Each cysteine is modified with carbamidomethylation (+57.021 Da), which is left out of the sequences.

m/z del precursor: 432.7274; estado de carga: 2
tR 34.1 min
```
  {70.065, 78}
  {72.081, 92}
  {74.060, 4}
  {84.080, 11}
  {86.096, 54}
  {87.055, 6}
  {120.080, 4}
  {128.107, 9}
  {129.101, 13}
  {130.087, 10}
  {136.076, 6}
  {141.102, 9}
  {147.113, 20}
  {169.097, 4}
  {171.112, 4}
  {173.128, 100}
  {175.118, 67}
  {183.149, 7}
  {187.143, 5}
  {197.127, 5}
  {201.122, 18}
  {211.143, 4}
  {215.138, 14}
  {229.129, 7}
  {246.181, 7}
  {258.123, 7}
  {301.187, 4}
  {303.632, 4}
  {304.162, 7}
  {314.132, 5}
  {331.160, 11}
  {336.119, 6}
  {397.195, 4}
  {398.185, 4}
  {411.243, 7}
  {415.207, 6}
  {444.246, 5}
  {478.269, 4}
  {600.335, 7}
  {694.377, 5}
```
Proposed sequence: ISADM(+15.99)LAK (good)
PTMs: oxidation on M5
Calculated monoisotopic mass: 863.4423 Da
Protein: Probable S-adenosylmethionine synthase 4 (sams-4, P50306)
Organism: Caenorhabditis elegans
Order taken from the database: I1-S2, A3-D4, M5-A7
Peak labels:
* 84.08 = imm K-NH3
* 86.10 = imm L/I
* 129.10 = y1-H2O+
* 130.09 = y1-NH3+
* 147.11 = y1+
* 173.13 = a2+
* 201.12 = b2+
* 478.27 = y4+
* 600.34 = y6-CH4SO+

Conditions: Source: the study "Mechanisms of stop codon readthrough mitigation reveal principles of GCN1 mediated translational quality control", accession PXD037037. The study covers Caenorhabditis elegans and Homo sapiens. The digest was prepared with trypsin. The instrument in this experiment was Q Exactive HF; ions were fragmented by HCD.